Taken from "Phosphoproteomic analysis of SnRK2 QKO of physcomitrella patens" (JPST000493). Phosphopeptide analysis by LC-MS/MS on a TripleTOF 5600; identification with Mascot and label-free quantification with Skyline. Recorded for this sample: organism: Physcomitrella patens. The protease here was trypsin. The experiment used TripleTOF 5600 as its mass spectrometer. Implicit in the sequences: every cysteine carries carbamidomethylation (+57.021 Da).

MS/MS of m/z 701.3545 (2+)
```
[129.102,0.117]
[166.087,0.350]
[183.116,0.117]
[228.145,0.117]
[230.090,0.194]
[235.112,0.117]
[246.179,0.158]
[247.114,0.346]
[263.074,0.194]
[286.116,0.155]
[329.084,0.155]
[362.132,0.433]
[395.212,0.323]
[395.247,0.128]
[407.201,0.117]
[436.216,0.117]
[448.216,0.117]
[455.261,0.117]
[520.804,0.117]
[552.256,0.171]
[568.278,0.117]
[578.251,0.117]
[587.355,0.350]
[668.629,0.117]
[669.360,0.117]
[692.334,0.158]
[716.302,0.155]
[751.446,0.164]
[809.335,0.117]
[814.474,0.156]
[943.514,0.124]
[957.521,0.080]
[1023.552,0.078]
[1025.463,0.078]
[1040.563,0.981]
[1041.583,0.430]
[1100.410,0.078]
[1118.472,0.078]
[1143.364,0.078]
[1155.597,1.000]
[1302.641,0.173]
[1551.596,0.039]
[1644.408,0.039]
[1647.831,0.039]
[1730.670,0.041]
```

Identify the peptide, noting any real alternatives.
VM[Oxidation]DPENLNLNVK
Estimated probability: 0.99

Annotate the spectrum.
246.18 [y2+], 587.36 [y5+], 814.47 [y7+], 943.51 [y8+], 1040.56 [y9+], 1155.60 [y10+], 1302.64 [y11+], 247.11 [b2+], 362.13 [b3+], 129.10 [y1-H2O+], 1023.55 [y9-NH3+], 1025.46 [b9-NH3+], 455.26 [int NLNL]